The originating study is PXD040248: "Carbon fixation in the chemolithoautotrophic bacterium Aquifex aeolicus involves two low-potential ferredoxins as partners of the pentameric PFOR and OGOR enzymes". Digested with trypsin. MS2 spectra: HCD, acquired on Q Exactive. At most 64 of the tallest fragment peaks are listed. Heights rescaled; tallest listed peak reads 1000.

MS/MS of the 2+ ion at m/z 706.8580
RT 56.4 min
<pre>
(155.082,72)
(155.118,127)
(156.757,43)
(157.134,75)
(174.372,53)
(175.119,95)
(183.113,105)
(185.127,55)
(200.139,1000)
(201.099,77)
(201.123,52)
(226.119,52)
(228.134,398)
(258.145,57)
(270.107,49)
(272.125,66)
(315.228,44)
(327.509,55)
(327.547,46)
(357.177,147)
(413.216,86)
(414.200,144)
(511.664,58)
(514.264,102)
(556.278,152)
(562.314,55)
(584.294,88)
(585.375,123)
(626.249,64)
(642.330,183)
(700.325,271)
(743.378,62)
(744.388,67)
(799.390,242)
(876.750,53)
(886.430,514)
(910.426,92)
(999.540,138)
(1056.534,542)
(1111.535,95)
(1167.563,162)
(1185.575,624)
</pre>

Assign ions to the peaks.
413.216 y3; 514.264 y4; 700.325 y6; 799.390 y7; 886.430 y8; 1056.534 y10; 1185.575 y11; 228.134 b2; 357.177 b3; 414.200 b4; 258.145 y2-H2O; 1167.563 y11-H2O; 584.294 y11-H2O²⁺; 200.139 a2; 183.113 internal LS-H2O; 201.123 internal LS

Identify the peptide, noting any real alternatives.
NIEGLSVGETHEK - almost certain

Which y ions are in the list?
y3, y4, y6, y7, y8, y10 and y11.